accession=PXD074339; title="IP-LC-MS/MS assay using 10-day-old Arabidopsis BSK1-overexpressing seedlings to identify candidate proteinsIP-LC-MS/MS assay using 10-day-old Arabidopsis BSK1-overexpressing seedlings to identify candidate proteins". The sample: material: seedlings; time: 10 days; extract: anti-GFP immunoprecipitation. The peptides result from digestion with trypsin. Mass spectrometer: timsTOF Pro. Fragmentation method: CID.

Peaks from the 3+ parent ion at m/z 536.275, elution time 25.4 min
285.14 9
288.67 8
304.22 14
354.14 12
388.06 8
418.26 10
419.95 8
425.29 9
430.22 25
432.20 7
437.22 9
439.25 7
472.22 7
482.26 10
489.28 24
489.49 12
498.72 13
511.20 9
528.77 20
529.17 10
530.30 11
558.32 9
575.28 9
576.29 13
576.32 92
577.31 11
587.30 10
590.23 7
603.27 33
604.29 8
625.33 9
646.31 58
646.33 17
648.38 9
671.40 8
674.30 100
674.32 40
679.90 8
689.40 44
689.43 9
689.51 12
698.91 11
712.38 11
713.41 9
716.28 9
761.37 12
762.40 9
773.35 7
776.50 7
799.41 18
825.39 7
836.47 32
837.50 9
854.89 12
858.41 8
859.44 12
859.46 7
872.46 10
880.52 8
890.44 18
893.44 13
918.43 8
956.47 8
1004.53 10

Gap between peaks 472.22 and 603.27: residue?
Gap of 131.05 observed, consistent with residue mass 131.04 for methionine (M).

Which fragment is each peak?
472.22 = b4; 489.28 = y4; 558.32 = y5-H2O; 576.32 = y5; 603.27 = b5; 646.31 = a6; 671.40 = y6-H2O; 674.30 = b6; 689.40 = y6; 836.47 = y7; 918.43 = b8

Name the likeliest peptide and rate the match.
REEGMAPFISGEKR
Confidence in the match: confident